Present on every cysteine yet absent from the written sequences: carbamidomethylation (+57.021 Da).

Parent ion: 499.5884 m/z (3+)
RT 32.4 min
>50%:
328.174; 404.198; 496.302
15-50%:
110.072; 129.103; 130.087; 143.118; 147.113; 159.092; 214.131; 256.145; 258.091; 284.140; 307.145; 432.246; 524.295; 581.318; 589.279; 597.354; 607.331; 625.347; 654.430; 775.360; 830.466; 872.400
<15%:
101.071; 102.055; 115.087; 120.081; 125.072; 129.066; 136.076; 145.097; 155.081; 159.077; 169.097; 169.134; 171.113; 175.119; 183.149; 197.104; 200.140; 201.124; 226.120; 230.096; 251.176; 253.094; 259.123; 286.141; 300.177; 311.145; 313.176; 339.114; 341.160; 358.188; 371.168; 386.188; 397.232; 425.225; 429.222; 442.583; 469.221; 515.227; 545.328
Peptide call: GRNPVTPWGQPCK, probability 0.99
Molecular formula: C65H101N21O18S | Calculated mass: 1495.7354 Da | Explained intensity: 65% | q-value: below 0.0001 | Precursor neutral mass: 1495.743 Da | Order taken from the database: G1-R2, G9-Q10
Identified fragments: 101.071 (immonium Q) | 129.103 (y1-H2O) | 130.087 (y1-NH3) | 147.113 (y1) | 159.092 (immonium W) | 197.104 (b2-NH3) | 201.124 (internal VT) | 214.131 (b2) | 226.120 (internal QP) | 230.096 (internal PC-CO) | 256.145 (internal PW-CO) | 258.091 (internal PC) | 284.140 (internal PW) | 300.177 (a3) | 307.145 (y2) | 311.145 (b3-NH3) | 313.176 (b6(2+)) | 328.174 (b3) | 341.160 (internal PWG) | 386.188 (y3-H2O) | 397.232 (a4) | 404.198 (y3) | 425.225 (b4) | 469.221 (internal PWGQ) | 496.302 (a5) | 515.227 (y4-NH3) | 524.295 (b5) | 589.279 (y5) | 607.331 (b6-H2O) | 625.347 (b6) | 775.360 (y6)

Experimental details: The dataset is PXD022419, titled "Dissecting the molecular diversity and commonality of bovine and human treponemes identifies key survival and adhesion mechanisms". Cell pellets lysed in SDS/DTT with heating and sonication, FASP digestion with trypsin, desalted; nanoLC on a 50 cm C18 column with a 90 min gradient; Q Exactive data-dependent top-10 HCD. The proteins underwent trypsin digestion. The peptides were measured on Q Exactive.